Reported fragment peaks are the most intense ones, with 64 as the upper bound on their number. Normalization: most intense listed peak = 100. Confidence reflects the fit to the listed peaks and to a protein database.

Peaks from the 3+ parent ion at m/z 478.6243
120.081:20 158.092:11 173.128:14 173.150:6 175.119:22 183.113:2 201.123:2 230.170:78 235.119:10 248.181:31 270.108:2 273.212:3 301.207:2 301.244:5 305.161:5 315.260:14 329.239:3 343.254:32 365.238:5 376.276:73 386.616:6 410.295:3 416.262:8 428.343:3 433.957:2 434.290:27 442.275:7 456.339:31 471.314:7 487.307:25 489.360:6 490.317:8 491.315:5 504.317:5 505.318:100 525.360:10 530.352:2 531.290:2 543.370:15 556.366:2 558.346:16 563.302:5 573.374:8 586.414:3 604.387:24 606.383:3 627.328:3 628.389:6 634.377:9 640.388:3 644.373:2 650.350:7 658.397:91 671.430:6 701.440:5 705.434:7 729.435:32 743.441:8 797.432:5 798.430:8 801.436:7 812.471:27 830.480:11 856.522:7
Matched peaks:
ion	m/z
int. LS-CO	173.128
int. LS-H2O	183.113
int. LS	201.123
intact tag	230.170
a1	315.260
b1	343.254
y1	376.276
a2	428.343
b2	456.339
y2-H2O	487.307
y2	505.318
b3-H2O	525.360
b3	543.370
y3	604.387
b4-H2O	640.388
b4	658.397
a5	701.440
y4	705.434
b5	729.435
b6-H2O	812.471
b6	830.480
Leading candidate: (tmt)-LLSDATVEK(tmt)
Conf.: 0.99
Mods: a TMT 6/10/11-plex tag on the N-terminus and a TMT 6/10/11-plex tag on K9; Chemical formula: C58[13C]8H114N12[15N]2O20; Calculated mass: 1432.8543 Da; Precursor error: -2.2 ppm; Explained intensity: 65%; Organism: Homo sapiens

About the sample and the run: Organism(s): Homo sapiens. Sample conditions: material: lung tissue; clinical group: never-smoker lung adenocarcinoma without EGFR or ALK alteration; extract: tryptic peptides, high-pH reversed-phase fraction, global proteome; fraction: 23. Proteolysis was carried out with trypsin. Precursors were fragmented using HCD; instrument: Q Exactive.